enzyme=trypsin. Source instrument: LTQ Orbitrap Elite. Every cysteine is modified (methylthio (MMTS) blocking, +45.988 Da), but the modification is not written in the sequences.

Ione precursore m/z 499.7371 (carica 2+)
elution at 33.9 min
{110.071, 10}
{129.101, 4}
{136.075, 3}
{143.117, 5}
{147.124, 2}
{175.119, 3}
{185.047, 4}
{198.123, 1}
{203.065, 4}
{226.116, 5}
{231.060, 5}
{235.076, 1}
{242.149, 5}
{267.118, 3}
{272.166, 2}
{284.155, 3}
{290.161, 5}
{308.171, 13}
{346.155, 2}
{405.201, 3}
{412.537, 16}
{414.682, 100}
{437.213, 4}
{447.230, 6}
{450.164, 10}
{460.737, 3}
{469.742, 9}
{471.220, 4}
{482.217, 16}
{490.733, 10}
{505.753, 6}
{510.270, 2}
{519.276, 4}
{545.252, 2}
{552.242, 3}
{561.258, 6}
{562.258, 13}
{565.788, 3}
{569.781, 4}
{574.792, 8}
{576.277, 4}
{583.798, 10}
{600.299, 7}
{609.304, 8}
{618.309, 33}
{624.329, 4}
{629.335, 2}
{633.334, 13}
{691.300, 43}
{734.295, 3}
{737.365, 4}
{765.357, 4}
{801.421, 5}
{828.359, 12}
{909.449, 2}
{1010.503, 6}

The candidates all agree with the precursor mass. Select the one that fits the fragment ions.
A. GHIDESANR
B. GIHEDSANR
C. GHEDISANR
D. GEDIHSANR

B, peptide GIHEDSANR. b and y ions matched: 8 for A, 11 for B, 4 for C and 4 for D.

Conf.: confident, 99%
Peak annotations: 175.119 = y1; 447.230 = y4; 562.258 = y5; 691.300 = y6; 346.155 = y6^2; 828.359 = y7; 414.682 = y7^2; 471.220 = y8^2; 308.171 = b3; 437.213 = b4; 552.242 = b5; 290.161 = b3-H2O; 143.117 = a2; 490.733 = parent-H2O^2; 203.065 = int. DS; 110.071 = Imm-H